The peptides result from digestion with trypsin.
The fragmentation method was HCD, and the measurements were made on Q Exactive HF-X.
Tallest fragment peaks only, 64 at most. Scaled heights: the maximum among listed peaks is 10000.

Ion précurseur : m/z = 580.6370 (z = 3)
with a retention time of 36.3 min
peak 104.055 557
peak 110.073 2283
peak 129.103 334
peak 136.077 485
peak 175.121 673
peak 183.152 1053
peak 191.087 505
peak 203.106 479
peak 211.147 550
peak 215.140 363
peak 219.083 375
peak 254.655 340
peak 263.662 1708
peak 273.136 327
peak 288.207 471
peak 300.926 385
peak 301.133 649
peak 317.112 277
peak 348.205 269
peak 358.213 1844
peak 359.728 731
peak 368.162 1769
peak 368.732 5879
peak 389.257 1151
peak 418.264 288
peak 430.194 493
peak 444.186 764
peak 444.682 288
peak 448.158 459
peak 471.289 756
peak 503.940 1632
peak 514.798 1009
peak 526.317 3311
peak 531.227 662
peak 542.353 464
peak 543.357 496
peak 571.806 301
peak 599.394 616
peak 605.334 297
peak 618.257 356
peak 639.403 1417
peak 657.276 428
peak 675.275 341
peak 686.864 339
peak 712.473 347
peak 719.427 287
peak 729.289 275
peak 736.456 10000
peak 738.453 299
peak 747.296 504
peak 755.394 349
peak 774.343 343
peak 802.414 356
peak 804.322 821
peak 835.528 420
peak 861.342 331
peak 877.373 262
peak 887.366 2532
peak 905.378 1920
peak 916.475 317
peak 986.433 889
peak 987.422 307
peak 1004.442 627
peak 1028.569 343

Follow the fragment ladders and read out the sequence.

Precursor record: m/z 580.6370 | charge 3+ | neutral mass 1738.889 Da.

We read the y series from the C-terminus, starting from water plus a proton (19.018):
y1 175.121: +156.103 = R
y2 288.207: +113.086 = L/I
y3 389.257: +101.050 = T
y4 526.317: +137.060 = H
y5 639.403: +113.086 = L/I
y6 736.456: +97.053 = P
y7 835.528: +99.072 = V
What is left from the last y ion to MH+: 904.37 = an unassigned stretch

From a start of one proton (1.007), the b ions read from the N-terminal end:
b? 368.162: +367.155 = an unassigned stretch
b? 531.227: +163.065 = Y
b? 618.257: +87.030 = S
b? 747.296: +129.039 = E
b? 804.322: +57.026 = G
b? 905.378: +101.056 = T
b? 1004.442: +99.064 = V

Partial sequence: [367.155]YSEGTVPLHTLR. L = Leu or Ile.

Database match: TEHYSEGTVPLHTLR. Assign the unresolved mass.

Gap 367.155 -> TEH (367.149)
The whole peptide comes to 1738.864 Da, against 1738.889 measured.

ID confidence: very strong
Matched peaks:
m/z 175.12: y1 +R
m/z 288.21: y2 +L
m/z 389.26: y3 +T
m/z 526.32: y4 +H
m/z 263.66: y4^2
m/z 639.40: y5 +L
m/z 736.46: y6 +P
m/z 368.73: y6^2
m/z 835.53: y7 +V
m/z 418.26: y7^2
m/z 605.33: y11^2
m/z 686.86: y12^2 +Y
m/z 755.39: y13^2 +H
m/z 503.94: y13^3
m/z 368.16: b3 +TEH
m/z 531.23: b4 +Y
m/z 618.26: b5 +S
m/z 747.30: b6 +E
m/z 804.32: b7 +G
m/z 905.38: b8 +T
m/z 1004.44: b9 +V
m/z 254.66: y4-H2O^2
m/z 719.43: y6-NH3
m/z 359.73: y6-H2O^2
m/z 729.29: b6-H2O
m/z 887.37: b8-H2O
m/z 444.19: b8-H2O^2
m/z 986.43: b9-H2O
m/z 203.11: a2
m/z 183.15: internal PL-CO
m/z 211.15: internal PL
m/z 215.14: internal TL
m/z 273.14: internal HY-CO
m/z 301.13: internal HY
m/z 110.07: Imm-H
m/z 136.08: Imm-Y